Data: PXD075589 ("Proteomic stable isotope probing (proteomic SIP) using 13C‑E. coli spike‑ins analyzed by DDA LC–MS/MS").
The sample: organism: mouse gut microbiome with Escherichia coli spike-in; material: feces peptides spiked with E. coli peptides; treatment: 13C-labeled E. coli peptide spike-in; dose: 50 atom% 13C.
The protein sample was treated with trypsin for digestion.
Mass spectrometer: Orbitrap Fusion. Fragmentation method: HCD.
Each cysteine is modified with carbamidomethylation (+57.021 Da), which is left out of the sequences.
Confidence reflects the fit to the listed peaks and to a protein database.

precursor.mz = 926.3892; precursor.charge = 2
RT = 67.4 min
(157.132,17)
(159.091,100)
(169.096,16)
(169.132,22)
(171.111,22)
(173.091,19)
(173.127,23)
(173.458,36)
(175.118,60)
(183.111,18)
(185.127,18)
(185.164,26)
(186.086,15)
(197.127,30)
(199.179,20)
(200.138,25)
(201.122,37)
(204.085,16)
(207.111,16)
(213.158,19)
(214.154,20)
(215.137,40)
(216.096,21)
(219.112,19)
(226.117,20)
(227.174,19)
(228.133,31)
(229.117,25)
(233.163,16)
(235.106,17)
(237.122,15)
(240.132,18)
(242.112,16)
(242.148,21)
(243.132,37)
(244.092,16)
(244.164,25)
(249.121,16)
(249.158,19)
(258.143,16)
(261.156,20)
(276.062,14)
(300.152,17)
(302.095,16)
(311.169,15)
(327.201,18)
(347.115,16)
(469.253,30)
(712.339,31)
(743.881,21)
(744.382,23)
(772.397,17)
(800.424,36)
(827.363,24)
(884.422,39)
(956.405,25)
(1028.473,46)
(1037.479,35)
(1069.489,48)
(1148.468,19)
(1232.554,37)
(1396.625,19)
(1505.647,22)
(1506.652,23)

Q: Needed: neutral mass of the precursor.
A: The calculation (m/z − 1.00728) × 2 returns 1850.764 Da.

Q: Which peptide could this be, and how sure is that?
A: WCDGTYLEDQDFFR
Match confidence: 0.99
Runners-up: none

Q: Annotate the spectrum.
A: 159.091 = imm. W, 175.118 = y1, 347.115 = b2, 469.253 = y3, 712.339 = y5, 827.363 = y6, 956.405 = y7, 1069.489 = y8, 1232.554 = y9, 1505.647 = y12, 1506.652 = y12 isotope

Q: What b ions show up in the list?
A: b2.

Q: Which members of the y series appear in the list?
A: y1, y3, y5, y6, y7, y8, y9 and y12.